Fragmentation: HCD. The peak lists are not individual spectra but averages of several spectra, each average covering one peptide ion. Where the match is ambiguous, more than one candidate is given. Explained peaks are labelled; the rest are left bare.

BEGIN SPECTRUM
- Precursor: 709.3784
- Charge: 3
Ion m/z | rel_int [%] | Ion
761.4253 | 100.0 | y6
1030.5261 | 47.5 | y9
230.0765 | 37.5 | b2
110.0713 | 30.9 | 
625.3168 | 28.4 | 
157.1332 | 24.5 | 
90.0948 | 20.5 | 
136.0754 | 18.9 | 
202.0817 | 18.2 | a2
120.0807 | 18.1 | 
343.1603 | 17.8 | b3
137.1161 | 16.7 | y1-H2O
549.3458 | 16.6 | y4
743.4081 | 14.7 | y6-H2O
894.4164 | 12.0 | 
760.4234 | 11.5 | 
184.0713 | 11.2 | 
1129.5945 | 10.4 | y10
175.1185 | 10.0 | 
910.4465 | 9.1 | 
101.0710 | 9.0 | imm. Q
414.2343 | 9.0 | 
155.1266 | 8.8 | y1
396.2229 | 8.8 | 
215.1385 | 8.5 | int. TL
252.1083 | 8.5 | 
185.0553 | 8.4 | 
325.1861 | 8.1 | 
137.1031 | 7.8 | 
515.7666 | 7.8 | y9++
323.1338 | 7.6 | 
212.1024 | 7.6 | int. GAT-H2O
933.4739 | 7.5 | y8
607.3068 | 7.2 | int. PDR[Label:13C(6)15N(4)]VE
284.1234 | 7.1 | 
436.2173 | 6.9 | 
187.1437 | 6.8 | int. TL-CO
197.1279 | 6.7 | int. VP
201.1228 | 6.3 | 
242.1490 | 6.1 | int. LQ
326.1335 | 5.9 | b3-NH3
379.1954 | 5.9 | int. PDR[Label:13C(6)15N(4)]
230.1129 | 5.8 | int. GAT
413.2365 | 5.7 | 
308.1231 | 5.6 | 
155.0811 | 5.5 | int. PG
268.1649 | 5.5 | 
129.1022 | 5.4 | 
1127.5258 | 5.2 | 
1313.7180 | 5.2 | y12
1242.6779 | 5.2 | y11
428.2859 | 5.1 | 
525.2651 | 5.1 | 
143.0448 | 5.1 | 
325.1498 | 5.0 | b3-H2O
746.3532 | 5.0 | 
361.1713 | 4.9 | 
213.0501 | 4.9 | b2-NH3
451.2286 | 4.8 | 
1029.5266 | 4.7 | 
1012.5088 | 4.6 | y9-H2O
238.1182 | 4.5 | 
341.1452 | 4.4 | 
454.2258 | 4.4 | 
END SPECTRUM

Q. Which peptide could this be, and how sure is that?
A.
* NDLQGATLAIVPGDPDR[Label:13C(6)15N(4)]VEK[Label:13C(6)15N(2)], 99%

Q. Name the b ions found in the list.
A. b2 and b3.

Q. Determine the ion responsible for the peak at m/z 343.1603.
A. That's b3 at m/z 343.1603, in other words the first 3 residues (NDL), charge 1+.

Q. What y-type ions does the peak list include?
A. y1, y4, y6, y8, y9, y10, y11 and y12.

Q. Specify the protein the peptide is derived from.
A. Uridine phosphorylase (udp, P12758), residues 14 to 33.